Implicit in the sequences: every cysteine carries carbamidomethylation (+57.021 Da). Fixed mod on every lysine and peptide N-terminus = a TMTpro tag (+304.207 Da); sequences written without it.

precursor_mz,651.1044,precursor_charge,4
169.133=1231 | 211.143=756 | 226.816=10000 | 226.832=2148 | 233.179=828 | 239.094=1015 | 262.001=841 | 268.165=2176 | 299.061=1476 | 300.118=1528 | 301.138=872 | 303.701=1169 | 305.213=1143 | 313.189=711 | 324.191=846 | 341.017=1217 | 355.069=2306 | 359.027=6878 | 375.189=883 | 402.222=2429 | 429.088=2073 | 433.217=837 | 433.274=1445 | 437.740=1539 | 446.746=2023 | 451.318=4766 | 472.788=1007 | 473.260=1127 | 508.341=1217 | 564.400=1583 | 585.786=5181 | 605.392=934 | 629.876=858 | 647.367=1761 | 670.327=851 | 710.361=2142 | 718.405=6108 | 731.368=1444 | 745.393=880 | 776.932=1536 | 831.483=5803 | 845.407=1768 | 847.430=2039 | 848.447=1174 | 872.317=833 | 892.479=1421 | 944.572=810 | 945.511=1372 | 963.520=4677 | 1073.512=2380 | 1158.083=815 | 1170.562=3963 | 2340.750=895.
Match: QVDAIIVSTSLPPEHPFYQR
P(correct): 0.90
PTMs: only the fixed ones
Chemical formula: C113[13C]7H186N28[15N]2O34
Intensity explained: 29%
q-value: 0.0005
Residues whose order the peaks leave open: V2-D3, V7-L11, P13-H15, P16-R20
Fragment annotation:
m/z 305.213: whole tag
m/z 375.189: internal VSTS
m/z 433.274: b1
m/z 585.786: y9++
m/z 647.367: b3
m/z 710.361: y5
m/z 718.405: b4
m/z 831.483: b5
m/z 944.572: b6
m/z 1073.512: y8
m/z 1170.562: y9

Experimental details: The protease used was trypsin. Instrument for these spectra: Orbitrap Fusion Lumos.